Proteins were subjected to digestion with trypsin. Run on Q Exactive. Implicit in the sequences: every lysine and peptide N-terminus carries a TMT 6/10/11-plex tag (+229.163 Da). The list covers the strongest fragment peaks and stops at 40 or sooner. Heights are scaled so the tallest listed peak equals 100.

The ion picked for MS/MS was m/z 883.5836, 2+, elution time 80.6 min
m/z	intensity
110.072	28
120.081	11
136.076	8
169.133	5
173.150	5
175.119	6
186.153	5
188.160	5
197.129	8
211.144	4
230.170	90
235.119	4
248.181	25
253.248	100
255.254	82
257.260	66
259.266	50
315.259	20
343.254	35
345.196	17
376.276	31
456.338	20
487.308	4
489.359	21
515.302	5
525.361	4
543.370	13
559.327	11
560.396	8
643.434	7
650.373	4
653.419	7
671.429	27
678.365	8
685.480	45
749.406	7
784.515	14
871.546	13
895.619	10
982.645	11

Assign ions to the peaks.
intact tag at 230.170; y4 at 685.480; b1 at 343.254; y1 at 376.276; b4 at 671.429; y2 at 489.359; a1 at 315.259; b2 at 456.338; b5 at 784.515; b6 at 871.546; b3 at 543.370; y7 at 982.645; y6 at 895.619; b4-H2O at 653.419; a4 at 643.434; b3-H2O at 525.361

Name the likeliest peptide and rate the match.
ILSQISPLPVLK (secure)

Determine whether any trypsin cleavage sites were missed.
No.

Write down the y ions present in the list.
y1, y2, y4, y6 and y7.

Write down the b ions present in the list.
b1, b2, b3, b4, b5 and b6.